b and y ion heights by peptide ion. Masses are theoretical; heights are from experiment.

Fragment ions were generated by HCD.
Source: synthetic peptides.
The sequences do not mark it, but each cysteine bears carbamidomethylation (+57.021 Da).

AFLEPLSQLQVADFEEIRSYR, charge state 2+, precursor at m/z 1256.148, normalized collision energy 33
175.119 23 = y1
219.113 34 = b2
332.197 21 = b3
425.214 13 = y3
581.315 7 = y4
694.399 14 = y5
823.442 11 = y6
886.467 8 = b8
920.963 13 = y15++
999.551 12 = b9
1026.031 100 = y17++
1090.553 7 = y18++
1099.553 81 = y8
1127.609 8 = b10
1147.095 9 = y19++
1226.678 8 = b11
1285.617 7 = y10
1412.742 9 = b13

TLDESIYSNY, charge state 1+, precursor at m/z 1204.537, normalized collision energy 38
182.081 5 = y1
215.139 75 = b2
296.124 10 = y2
330.166 100 = b3
383.156 3 = y3
459.209 14 = b4
546.241 12 = b5

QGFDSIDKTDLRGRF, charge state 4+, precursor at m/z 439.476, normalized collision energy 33
166.086 18 = y1
186.087 1 = b2
268.159 1 = y4++
322.187 1 = y2
324.701 100 = y5++
331.526 1 = y8+++
369.868 2 = y9+++
379.209 3 = y3
382.214 1 = y6++
407.563 2 = y10+++
432.738 9 = y7++
436.574 7 = y11+++
448.183 1 = b4
474.916 10 = y12+++
478.572 1 = b13+++
496.785 23 = y8++
523.939 2 = y13+++
535.215 1 = b5
542.946 1 = y14+++
554.299 45 = y9++
610.841 8 = y10++
648.394 2 = y5
654.357 10 = y11++
711.870 9 = y12++

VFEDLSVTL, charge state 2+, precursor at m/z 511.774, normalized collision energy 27
132.102 100 = y1
233.150 95 = y2
247.144 16 = b2
491.214 11 = b4
604.298 14 = b5
691.330 16 = b6
891.446 35 = b8